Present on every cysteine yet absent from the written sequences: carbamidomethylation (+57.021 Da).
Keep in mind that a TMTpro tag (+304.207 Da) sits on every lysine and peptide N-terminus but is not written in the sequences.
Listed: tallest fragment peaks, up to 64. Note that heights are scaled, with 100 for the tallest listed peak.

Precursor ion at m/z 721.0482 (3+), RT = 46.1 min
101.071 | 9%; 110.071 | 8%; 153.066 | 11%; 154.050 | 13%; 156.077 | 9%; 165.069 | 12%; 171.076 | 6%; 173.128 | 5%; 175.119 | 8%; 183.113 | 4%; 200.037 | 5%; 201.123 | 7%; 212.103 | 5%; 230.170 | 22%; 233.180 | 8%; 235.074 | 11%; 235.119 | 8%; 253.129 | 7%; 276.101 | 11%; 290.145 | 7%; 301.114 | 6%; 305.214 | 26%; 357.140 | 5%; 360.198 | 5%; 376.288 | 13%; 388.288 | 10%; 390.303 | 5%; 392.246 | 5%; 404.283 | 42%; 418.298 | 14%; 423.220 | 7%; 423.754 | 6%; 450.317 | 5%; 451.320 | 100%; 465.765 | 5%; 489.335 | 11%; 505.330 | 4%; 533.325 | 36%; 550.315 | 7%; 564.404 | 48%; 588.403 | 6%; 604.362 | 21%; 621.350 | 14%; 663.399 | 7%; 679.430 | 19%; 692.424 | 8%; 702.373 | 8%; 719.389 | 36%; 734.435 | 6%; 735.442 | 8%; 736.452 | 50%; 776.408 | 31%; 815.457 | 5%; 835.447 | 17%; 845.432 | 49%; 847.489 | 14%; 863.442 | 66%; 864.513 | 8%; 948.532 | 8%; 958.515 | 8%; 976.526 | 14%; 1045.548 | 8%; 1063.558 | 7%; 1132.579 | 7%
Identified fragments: imm(Q) = 101.071 | int(SL-CO) = 173.128 | int(SL-H2O) = 183.113 | int(SL) = 201.123 | int(SM[Oxidation]) = 235.074 | int(M[Oxidation]Q) = 276.101 | int(QGD) = 301.114 | intact tag = 305.214 | a1 = 376.288 | b1 = 404.283 | y5-H2O^2+ = 423.754 | y1 = 451.320 | a2 = 505.330 | b2 = 533.325 | y2 = 564.404 | b3 = 604.362 | y3 = 679.430 | b4 = 719.389 | y4 = 736.452 | b5 = 776.408 | a6 = 835.447 | b6-H2O = 845.432 | y5-NH3 = 847.489 | b6 = 863.442 | y5 = 864.513 | a7 = 948.532 | b7-H2O = 958.515 | b7 = 976.526 | b8-H2O = 1045.548 | b8 = 1063.558 | b9-H2O = 1132.579
Top candidate: VEADGSLSSM[Oxidation]QGDLK
Certainty: secure, 99%
Intensity explained: 72%
Cleavages seen: 13 of 14
Protein: Protein AHNAK2 (AHNAK2, Q8IVF2)
Protein positions: 2513-2527
Order not fixed by the main ion series: S9-M10

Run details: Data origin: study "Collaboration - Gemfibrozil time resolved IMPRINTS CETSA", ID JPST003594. Species of origin: Homo sapiens. PC3 cells treated with gemfibrozil or DMSO, heat-challenged at several temperatures, soluble proteins digested, TMT16 labelled and pooled per temperature, fractionated offline, analysed on a Q Exactive. Sample conditions: strain: PC3; fraction: 5. Proteins were subjected to digestion with trypsin. The measurements used Q Exactive as the mass spectrometer and HCD for fragmentation.